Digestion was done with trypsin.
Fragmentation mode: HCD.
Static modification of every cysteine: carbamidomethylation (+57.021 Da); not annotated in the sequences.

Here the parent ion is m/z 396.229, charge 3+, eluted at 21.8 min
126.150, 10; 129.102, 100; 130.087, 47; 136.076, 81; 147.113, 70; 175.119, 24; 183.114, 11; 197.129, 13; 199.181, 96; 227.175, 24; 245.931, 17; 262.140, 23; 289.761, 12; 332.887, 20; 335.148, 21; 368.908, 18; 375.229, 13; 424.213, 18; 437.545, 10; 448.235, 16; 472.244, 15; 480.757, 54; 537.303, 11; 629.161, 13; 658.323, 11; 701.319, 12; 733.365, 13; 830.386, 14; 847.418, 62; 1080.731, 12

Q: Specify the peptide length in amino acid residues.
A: 10 residues.

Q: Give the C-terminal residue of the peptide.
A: It is lysine (K).

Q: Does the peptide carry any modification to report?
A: Nope.

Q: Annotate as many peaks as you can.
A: 147.113 = y1 +K, 262.140 = y2 +D, 375.229 = y3 +I, 733.365 = y6 +DKD, 847.418 = y7 +N, 424.213 = y7 2+, 480.757 = y8 2+ +L, 537.303 = y9 2+ +L, 227.175 = b2 +IL, 129.102 = y1-H2O, 130.087 = y1-NH3, 472.244 = y4-H2O, 830.386 = y7-NH3, 199.181 = a2

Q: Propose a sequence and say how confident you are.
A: ILLNDKDIDK (99%)

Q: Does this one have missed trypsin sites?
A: 1 found, after K6.

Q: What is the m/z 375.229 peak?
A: The peak at m/z 375.229 comes from y3, that is, the last 3 residues (IDK), charge 1+.

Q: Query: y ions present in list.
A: y1, y2, y3, y6, y7, y8 and y9.

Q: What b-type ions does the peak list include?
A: b2.